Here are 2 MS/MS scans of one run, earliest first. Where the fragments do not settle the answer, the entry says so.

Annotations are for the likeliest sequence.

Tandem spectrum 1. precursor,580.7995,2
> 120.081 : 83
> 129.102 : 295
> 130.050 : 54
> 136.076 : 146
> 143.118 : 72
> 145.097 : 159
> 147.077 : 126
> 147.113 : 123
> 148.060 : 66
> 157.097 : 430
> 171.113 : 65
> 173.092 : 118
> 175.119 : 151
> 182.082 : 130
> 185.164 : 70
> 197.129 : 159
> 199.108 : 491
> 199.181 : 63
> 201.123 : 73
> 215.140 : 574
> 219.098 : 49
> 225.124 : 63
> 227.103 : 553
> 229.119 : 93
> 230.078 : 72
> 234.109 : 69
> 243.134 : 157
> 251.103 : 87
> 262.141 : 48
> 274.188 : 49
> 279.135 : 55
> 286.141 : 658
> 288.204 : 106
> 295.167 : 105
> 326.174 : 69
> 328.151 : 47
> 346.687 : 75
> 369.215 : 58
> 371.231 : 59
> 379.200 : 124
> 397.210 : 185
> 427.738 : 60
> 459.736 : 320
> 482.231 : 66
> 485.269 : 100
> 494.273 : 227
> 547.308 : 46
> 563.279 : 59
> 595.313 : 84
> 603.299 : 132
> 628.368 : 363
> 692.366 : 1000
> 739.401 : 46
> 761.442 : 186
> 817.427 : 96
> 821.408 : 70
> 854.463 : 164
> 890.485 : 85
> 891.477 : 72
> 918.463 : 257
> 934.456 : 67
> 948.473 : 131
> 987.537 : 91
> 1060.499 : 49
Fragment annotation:
129.102  y1-H2O
147.113  y1
215.140  a2
225.124  b2-H2O
243.134  b2
346.687  y6++
427.738  y8-CH4SO++
459.736  y8++
482.231  y4
595.313  y5
628.368  y6-CH4SO
692.366  y6
821.408  y7
854.463  y8-CH4SO
918.463  y8
Peptide matches:
  ELPEPLM(+15.99)TSK [highly likely, 95%]
Mods: oxidation on M7
Calculated monoisotopic mass: 1159.5795 Da
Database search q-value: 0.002

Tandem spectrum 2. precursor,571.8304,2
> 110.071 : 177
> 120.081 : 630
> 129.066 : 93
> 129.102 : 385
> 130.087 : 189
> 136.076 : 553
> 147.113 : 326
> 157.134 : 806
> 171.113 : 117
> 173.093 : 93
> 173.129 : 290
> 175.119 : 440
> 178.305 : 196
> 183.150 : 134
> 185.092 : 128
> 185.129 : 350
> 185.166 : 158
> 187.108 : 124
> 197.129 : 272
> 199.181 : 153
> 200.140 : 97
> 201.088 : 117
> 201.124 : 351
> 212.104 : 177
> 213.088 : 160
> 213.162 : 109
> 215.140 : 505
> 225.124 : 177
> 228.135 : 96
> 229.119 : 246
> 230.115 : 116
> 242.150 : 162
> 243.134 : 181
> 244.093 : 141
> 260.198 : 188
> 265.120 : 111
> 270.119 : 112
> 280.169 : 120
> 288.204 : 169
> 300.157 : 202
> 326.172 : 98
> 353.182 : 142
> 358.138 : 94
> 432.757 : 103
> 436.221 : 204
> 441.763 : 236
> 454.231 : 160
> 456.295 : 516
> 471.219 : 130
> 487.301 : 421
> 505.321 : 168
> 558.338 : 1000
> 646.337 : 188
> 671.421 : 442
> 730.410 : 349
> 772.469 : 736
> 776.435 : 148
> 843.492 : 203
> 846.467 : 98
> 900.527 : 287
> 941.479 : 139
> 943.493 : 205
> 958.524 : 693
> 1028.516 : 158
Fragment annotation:
129.102  y1-H2O
130.087  y1-NH3
147.113  y1
157.134  a2
185.129  b2
260.198  y2
300.157  b3
358.138  internal NDQ
471.219  internal INDQ
730.410  y6
843.492  y7
958.524  y8
Peptide matches:
  ALDINDQLIK [more likely than not, 70%]

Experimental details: The enzyme used for digestion was trypsin. Measured on Orbitrap Fusion Lumos.